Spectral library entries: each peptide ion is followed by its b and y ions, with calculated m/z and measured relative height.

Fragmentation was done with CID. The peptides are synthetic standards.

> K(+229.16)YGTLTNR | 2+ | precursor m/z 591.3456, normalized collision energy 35
175.12 = 38 = y1; 289.16 = 9 = y2; 331.19 = 9 = y6^2
340.20 = 7 = b4^2; 390.21 = 18 = y3; 396.74 = 4 = b5^2
447.27 = 18 = b6^2; 503.29 = 20 = y4; 504.29 = 22 = b7^2
521.33 = 62 = b2; 578.35 = 27 = b3; 604.34 = 9 = y5
661.36 = 64 = y6; 679.40 = 58 = b4; 792.48 = 100 = b5
824.43 = 11 = y7; 893.53 = 56 = b6; 1007.57 = 95 = b7

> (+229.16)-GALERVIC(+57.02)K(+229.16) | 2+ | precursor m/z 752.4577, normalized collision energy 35
287.19 = 9 = b1; 358.23 = 29 = b2; 376.28 = 63 = y1
378.73 = 4 = b5^2; 428.27 = 4 = b6^2; 452.78 = 98 = y5^2
471.31 = 27 = b3; 517.30 = 2 = y6^2; 536.31 = 73 = y2
564.82 = 11 = b8^2; 573.85 = 100 = y7^2; 600.36 = 70 = b4
609.37 = 21 = y8^2; 649.39 = 37 = y3; 748.46 = 13 = y4
756.46 = 10 = b5; 855.52 = 15 = b6; 904.56 = 68 = y5
968.61 = 35 = b7; 1033.60 = 21 = y6; 1128.64 = 20 = b8
1146.69 = 59 = y7; 1217.72 = 9 = y8

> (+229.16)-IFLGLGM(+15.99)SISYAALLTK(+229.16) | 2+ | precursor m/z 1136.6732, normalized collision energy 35
343.25 = 4 = b1; 376.28 = 30 = y1; 477.32 = 21 = y2
490.32 = 22 = b2; 590.41 = 11 = y3; 603.41 = 24 = b3
660.43 = 19 = b4; 703.49 = 17 = y4; 721.91 = 3 = y11^2
773.51 = 34 = b5; 774.53 = 17 = y5; 806.96 = 6 = y13^2
830.53 = 20 = b6; 835.47 = 13 = y14^2; 845.57 = 20 = y6
965.55 = 3 = y16^2; 977.57 = 30 = b7; 1008.63 = 14 = y7
1064.60 = 42 = b8; 1095.66 = 100 = y8; 1177.69 = 15 = b9
1208.75 = 13 = y9; 1264.72 = 12 = b10; 1295.78 = 15 = y10
1427.78 = 8 = b11; 1442.81 = 13 = y11; 1498.82 = 15 = b12
1499.83 = 41 = y12; 1569.85 = 18 = b13; 1612.92 = 9 = y13
1669.94 = 38 = y14; 1682.94 = 15 = b14; 1796.02 = 17 = b15
1897.07 = 20 = b16; 1930.09 = 18 = y16

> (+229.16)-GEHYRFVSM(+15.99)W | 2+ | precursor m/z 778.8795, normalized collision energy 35
287.19 = 2 = b1; 352.13 = 3 = y2; 416.23 = 27 = b2
421.20 = 4 = y6^2; 436.73 = 12 = b5^2; 439.16 = 4 = y3
502.74 = 6 = y7^2; 510.27 = 10 = b6^2; 538.23 = 4 = y4
553.29 = 14 = b3; 559.80 = 29 = b7^2; 571.27 = 7 = y8^2
603.32 = 22 = b8^2; 635.79 = 16 = y9^2; 676.83 = 100 = b9^2
685.30 = 17 = y5; 716.36 = 15 = b4; 841.40 = 8 = y6
872.46 = 9 = b5; 1004.47 = 6 = y7; 1118.59 = 11 = b7
1141.52 = 24 = y8; 1205.63 = 2 = b8; 1270.57 = 2 = y9
1352.66 = 2 = b9

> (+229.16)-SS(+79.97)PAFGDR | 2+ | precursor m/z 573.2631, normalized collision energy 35
175.12 = 10 = y1; 290.15 = 1 = y2; 317.20 = 3 = b1
331.67 = 3 = y6^2; 347.17 = 14 = y3; 415.17 = 2 = y7^2
484.20 = 22 = b2; 494.24 = 12 = y4; 565.27 = 18 = y5
652.29 = 9 = b4; 662.33 = 100 = y6; 799.36 = 7 = b5
829.32 = 1 = y7; 856.38 = 3 = b6; 971.41 = 11 = b7

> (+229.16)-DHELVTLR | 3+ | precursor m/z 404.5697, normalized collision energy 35
175.12 = 15 = y1; 241.63 = 29 = b2^2; 244.66 = 4 = y4^2
288.20 = 12 = y2; 306.15 = 100 = b3^2; 345.20 = 25 = b1
362.70 = 100 = b4^2; 365.73 = 2 = y6^2; 389.25 = 62 = y3
412.23 = 4 = b5^2; 434.26 = 12 = y7^2; 462.75 = 4 = b6^2
482.26 = 48 = b2; 488.32 = 77 = y4; 519.30 = 4 = b7^2
601.40 = 47 = y5; 611.30 = 20 = b3; 724.38 = 3 = b4
730.45 = 8 = y6

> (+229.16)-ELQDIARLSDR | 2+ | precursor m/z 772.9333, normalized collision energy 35
359.21 = 10 = b1; 377.18 = 2 = y3; 415.75 = 1 = y7^2
472.30 = 4 = b2; 473.26 = 1 = y8^2; 490.26 = 3 = y4
528.31 = 1 = b7^2; 584.85 = 5 = b8^2; 593.83 = 23 = y10^2
600.36 = 5 = b3; 628.36 = 6 = b9^2; 685.88 = 100 = b10^2
715.38 = 65 = b4; 717.40 = 4 = y6; 828.47 = 3 = b5
830.48 = 21 = y7; 899.50 = 3 = b6; 945.51 = 2 = y8
1055.60 = 5 = b7; 1073.57 = 1 = y9; 1168.69 = 5 = b8
1186.65 = 3 = y10; 1255.72 = 1 = b9; 1370.75 = 89 = b10

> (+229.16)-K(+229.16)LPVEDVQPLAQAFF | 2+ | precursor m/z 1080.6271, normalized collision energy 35
512.25 = 3 = y4; 583.29 = 2 = y5; 587.43 = 12 = b1
620.39 = 7 = b7^2; 684.42 = 54 = b8^2; 700.51 = 15 = b2
732.94 = 11 = b9^2; 789.49 = 46 = b10^2; 793.42 = 26 = y7
825.01 = 34 = b11^2; 889.03 = 84 = b12^2; 896.63 = 9 = b4
921.48 = 3 = y8; 924.55 = 62 = b13^2; 998.09 = 36 = b14^2
1020.55 = 2 = y9; 1025.68 = 13 = b5; 1135.58 = 1 = y10
1140.70 = 27 = b6; 1239.77 = 25 = b7; 1264.62 = 1 = y11
1367.83 = 100 = b8; 1460.74 = 4 = y13; 1573.83 = 1 = y14
1577.97 = 8 = b10; 1649.00 = 10 = b11

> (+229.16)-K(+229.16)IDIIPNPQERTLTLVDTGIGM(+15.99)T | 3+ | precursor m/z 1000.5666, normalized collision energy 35
294.22 = 1 = b1^2; 324.12 = 1 = y3; 350.76 = 2 = b2^2
408.27 = 21 = b3^2; 437.21 = 3 = y4; 464.82 = 6 = b4^2
494.23 = 4 = y5; 521.36 = 14 = b5^2; 569.88 = 2 = b6^2
587.43 = 5 = b1; 595.28 = 7 = y6; 626.91 = 6 = b7^2
675.43 = 4 = b8^2; 697.37 = 2 = y13^2; 700.51 = 11 = b2
710.30 = 13 = y7; 739.46 = 6 = b9^2; 761.89 = 5 = y14^2
803.98 = 12 = b10^2; 809.37 = 17 = y8; 815.54 = 11 = b3
825.92 = 7 = y15^2; 874.45 = 14 = y16^2; 882.03 = 15 = b11^2
922.46 = 11 = y9; 928.62 = 19 = b4; 931.47 = 14 = y17^2
932.56 = 15 = b12^2; 980.00 = 73 = y18^2; 989.10 = 21 = b13^2
1023.50 = 3 = y10; 1036.54 = 4 = y19^2; 1039.62 = 15 = b14^2
1041.71 = 31 = b5; 1093.08 = 3 = y20^2; 1096.16 = 56 = b15^2
1138.76 = 6 = b6; 1145.70 = 100 = b16^2; 1150.59 = 5 = y21^2
1203.21 = 45 = b17^2; 1207.14 = 4 = y22^2; 1237.63 = 5 = y12
1252.80 = 11 = b7; 1253.74 = 11 = b18^2; 1282.25 = 13 = b19^2
1338.79 = 28 = b20^2; 1349.86 = 2 = b8; 1367.30 = 8 = b21^2
1393.74 = 3 = y13; 1440.82 = 2 = b22^2; 1477.91 = 2 = b9
1522.78 = 2 = y14; 1606.96 = 3 = b10; 1747.89 = 3 = y16
1958.99 = 2 = y18

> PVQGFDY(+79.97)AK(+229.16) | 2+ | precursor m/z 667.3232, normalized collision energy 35
197.13 = 4 = b2; 325.19 = 34 = b3; 376.28 = 75 = y1
382.21 = 11 = b4; 403.19 = 19 = y4^2; 447.31 = 69 = y2
476.72 = 10 = y5^2; 505.23 = 11 = y6^2; 529.28 = 21 = b5
569.26 = 98 = y7^2; 618.80 = 46 = y8^2; 644.30 = 39 = b6
690.34 = 61 = y3; 805.37 = 83 = y4; 887.33 = 11 = b7
952.44 = 35 = y5; 958.37 = 24 = b8; 1009.46 = 100 = y6

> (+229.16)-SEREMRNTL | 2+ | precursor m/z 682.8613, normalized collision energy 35
317.20 = 3 = b1; 366.20 = 3 = b4^2; 382.19 = 3 = y6^2
446.24 = 33 = b2; 460.24 = 17 = y7^2; 503.29 = 6 = y4
509.77 = 31 = b6^2; 524.76 = 3 = y8^2; 566.79 = 39 = b7^2
602.35 = 19 = b3; 617.31 = 89 = b8^2; 634.33 = 100 = y5
731.39 = 47 = b4; 763.38 = 14 = y6; 862.43 = 6 = b5
919.48 = 31 = y7